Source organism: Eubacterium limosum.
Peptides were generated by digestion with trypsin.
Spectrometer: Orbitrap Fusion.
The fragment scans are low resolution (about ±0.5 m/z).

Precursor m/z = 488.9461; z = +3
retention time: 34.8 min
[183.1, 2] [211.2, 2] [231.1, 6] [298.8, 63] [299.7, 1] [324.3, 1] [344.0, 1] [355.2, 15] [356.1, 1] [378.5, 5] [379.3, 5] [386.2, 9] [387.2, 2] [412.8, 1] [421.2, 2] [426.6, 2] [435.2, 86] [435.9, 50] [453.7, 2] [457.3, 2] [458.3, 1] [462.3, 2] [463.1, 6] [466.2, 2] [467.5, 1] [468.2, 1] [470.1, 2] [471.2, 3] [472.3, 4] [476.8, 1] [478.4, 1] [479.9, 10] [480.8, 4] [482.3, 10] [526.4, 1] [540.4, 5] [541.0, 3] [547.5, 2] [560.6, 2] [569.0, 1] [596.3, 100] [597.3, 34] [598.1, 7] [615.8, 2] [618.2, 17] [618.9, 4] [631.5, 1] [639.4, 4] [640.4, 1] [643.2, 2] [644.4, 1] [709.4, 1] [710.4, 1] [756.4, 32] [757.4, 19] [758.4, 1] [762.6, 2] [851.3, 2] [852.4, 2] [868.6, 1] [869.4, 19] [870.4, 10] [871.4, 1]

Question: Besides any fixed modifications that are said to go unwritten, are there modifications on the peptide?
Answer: No, there is none to report.

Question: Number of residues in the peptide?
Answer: A total of 13 residues.

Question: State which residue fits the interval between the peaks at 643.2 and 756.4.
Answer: The gap is 113.2, which matches leucine or isoleucine (L/I), residue mass 113.1.

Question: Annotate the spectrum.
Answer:
y3 +PNR: 386.2
y5 +PI: 596.3
y5(2+): 298.8
y6(2+) +I: 355.2
y11(2+): 618.2
b2 +TE: 231.1
b6: 643.2
b7 +I: 756.4
b8 +I: 869.4
b8(2+): 435.2
b10(2+) +PI: 540.4
y4-17: 482.3
y3 M+1: 387.2
y5 M+1: 597.3
b7 M+1: 757.4
b8 M+1: 870.4

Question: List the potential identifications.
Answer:
#1 TEPFPAIIPIPNR (firm, 99%)

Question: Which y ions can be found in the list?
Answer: y3, y5, y6 and y11.